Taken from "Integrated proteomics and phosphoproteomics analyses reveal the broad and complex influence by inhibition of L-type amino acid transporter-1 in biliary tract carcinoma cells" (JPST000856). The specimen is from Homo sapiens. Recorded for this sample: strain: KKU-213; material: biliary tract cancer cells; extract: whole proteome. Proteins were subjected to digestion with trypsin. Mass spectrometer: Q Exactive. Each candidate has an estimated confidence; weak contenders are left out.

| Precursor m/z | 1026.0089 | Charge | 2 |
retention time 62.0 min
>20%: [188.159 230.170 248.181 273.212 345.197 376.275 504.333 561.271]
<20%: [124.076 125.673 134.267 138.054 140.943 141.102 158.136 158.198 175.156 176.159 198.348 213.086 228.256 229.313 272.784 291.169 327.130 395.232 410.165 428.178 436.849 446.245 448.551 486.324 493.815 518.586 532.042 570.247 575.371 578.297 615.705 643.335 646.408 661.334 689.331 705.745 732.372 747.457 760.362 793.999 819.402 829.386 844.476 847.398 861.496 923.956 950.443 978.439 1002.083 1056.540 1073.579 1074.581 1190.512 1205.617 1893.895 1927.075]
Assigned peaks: 376.275 [y1]; 504.333 [y2]; 575.371 [y3]; 646.408 [y4]; 747.457 [y5]; 861.496 [y6]; 1073.579 [y8]; 345.197 [b1]; 446.245 [b2]; 561.271 [b3]; 689.331 [b4]; 760.362 [b5]; 847.398 [b6]; 978.439 [b7]; 1190.512 [b9]; 486.324 [y2-H2O]; 844.476 [y6-NH3]; 829.386 [b6-H2O]; 661.334 [a4]; 732.372 [a5]; 819.402 [a6]; 950.443 [a7]; 213.086 [int. PD]; 327.130 [int. PDN]; 428.178 [int. PDNT]; 570.247 [int. PDNTAA]; 230.170 [intact tag]
Candidate: [TMT6plex]-N[Deamidated]TDQASMPDNTAAQK[TMT6plex] (99%)
Chemical formula: C78[13C]8H141N21[15N]2O32S
Mass error: -0.5 ppm
Bonds covered: 13 of 14
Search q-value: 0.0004
Stretches of unproven order: P8-D9